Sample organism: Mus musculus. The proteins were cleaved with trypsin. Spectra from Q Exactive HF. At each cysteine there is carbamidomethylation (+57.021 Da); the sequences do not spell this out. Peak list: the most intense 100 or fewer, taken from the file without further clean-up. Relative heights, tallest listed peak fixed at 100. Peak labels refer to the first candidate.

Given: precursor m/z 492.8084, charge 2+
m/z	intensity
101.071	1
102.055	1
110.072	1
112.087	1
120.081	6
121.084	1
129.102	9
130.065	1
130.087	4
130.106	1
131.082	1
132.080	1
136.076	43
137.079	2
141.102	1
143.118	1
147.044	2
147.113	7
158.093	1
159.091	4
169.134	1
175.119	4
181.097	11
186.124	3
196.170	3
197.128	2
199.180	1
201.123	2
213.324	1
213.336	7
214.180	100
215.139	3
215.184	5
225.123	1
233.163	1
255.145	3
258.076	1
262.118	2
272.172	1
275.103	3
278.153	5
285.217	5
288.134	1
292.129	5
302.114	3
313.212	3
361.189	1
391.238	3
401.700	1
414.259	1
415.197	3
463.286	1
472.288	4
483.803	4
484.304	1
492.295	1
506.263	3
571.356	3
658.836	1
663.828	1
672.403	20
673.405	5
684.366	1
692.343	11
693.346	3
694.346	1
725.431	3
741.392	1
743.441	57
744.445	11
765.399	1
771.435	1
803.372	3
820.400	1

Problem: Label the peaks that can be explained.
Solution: y1 at 147.113 | y6 at 672.403 | y7 at 743.441 | b7 at 725.431 | y1-H2O at 129.102 | y1-NH3 at 130.087 | parent-H2O^2 at 483.803 | y1-H2O isotope at 130.106 | parent-H2O^2 isotope at 484.304 | y6 isotope at 673.405 | y7 isotope at 744.445

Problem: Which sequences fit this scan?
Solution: KLADPVTLK
Conf.: good, 95%
Other candidates: -

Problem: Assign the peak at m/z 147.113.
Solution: The peak at m/z 147.113 belongs to y1, i.e. the last residue (K), charge 1+.

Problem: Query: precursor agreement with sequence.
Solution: theoretical_mz=492.8080; error=+0.7 ppm.

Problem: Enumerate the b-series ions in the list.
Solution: b7.

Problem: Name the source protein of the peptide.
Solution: Msx2-interacting protein (Spen, Q62504), residues 2934 to 2942.